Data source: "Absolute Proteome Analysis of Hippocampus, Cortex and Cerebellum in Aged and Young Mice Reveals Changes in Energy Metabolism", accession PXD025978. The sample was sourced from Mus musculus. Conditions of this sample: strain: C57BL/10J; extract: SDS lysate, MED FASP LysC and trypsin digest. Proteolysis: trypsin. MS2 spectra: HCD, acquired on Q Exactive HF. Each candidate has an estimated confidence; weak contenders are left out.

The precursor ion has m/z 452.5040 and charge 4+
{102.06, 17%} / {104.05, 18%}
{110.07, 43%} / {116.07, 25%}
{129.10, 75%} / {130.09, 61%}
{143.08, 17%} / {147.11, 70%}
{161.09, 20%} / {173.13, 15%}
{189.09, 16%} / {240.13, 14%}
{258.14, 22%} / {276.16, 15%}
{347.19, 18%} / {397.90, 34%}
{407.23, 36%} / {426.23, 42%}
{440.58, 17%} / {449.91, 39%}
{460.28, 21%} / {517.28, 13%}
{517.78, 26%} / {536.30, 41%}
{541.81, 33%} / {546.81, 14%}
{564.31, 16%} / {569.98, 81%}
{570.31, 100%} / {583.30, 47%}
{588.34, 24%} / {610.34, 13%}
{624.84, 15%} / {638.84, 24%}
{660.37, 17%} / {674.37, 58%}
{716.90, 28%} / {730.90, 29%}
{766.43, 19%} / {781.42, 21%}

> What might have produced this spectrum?
VTGVNRRELGHGALAEK 99%

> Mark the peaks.
ion	m/z
y1	147.11
y2	276.16
y3	347.19
y4	460.28
y6	588.34
y15(3+)	536.30
y16(3+)	569.98
b3	258.14
b10(2+)	541.81
b11(2+)	610.34
b11(3+)	407.23
b12(2+)	638.84
b12(3+)	426.23
b13(2+)	674.37
b13(3+)	449.91
b14(2+)	730.90
b15(2+)	766.43
y1-H2O	129.10
y1-NH3	130.09
y12-NH3(2+)	660.37
y13-H2O(2+)	716.90
b3-H2O	240.13
a2	173.13
imm E	102.06
imm H	110.07
y16(3+) isotope	570.31

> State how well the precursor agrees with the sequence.
Expected m/z 452.5038; deviation +0.5 ppm.

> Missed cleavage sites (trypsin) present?
2, namely after R6 and R7.

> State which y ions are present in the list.
y1, y2, y3, y4, y6, y15 and y16.

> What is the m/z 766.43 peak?
Identity of m/z 766.43: b15(2+) - the first 15 residues (VTGVNRRELGHGALA), charge 2+.